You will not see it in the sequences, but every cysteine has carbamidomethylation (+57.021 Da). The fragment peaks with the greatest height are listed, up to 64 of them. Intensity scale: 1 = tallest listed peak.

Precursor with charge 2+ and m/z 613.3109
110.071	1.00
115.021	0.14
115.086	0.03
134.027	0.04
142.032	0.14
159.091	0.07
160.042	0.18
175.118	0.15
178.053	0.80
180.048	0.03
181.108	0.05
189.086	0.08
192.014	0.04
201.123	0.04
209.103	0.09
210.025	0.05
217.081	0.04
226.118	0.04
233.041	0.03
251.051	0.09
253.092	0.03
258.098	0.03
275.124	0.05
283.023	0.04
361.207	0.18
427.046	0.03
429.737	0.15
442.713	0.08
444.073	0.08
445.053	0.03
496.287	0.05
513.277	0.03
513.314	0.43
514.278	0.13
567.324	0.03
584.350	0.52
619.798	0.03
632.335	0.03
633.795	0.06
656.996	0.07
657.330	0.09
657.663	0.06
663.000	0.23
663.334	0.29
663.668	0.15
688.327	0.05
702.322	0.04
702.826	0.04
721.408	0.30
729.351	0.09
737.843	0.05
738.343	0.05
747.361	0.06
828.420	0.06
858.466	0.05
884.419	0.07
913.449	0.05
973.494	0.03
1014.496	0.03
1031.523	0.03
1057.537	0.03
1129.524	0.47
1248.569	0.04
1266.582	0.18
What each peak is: 175.118: y1 +R; 632.335: y5; 747.361: y6 +D; 884.419: y7 +H; 442.713: y7(2+); 729.351: y6-H2O; 201.123: a2; 110.071: immonium H
Candidates:
1) DLIHDQTVER: 60%
2) another sequence or form: 40%
Measured neutral mass: 1224.607 Da

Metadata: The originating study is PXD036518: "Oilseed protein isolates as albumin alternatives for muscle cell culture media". Protease used: trypsin. The mass spectrometer used was Orbitrap Exploris 480, with HCD as the fragmentation method.